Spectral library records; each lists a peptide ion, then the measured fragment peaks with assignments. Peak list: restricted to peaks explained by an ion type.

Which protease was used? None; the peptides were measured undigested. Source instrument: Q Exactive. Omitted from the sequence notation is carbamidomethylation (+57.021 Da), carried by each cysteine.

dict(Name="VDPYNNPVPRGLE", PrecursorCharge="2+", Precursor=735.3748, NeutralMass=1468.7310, mz=[148.061, 169.134, 171.113, 185.092, 187.108, 197.129, 213.087, 215.102, 229.094, 233.129, 254.161, 261.124, 278.114, 284.160, 312.156, 375.166, 384.224, 474.268, 489.210, 553.310, 554.294, 571.320, 589.263, 619.812, 620.390, 628.328, 670.387, 677.327, 686.280, 703.301, 767.441, 864.461, 881.484, 978.499, 995.527, 1141.568, 1158.590, 1238.625, 1255.645], rel=[2, 4, 1, 2, 6, 2, 2, 4, 1, 24, 2, 16, 3, 1, 2, 20, 2, 3, 12, 2, 5, 53, 2, 2, 3, 14, 6, 2, 6, 2, 100, 4, 26, 2, 36, 2, 12, 2, 12], ion=["y1+", "PV-CO internal", "GL internal", "DP-CO internal", "a2+", "PV internal", "DP internal", "b2+", "NN internal", "PY-CO internal", "PR internal", "PY internal", "YN internal", "a3+", "b3+", "PYN internal", "y7++", "y4+", "PYNN internal", "y5-H2O+", "y5-NH3+", "y5+", "b5+", "y11-NH3++", "PVPRGL internal", "y11++", "y6+", "y12-NH3++", "b6-NH3+", "b6+", "y7+", "y8-NH3+", "y8+", "y9-NH3+", "y9+", "y10-NH3+", "y10+", "y11-NH3+", "y11+"])
Match probability: 99%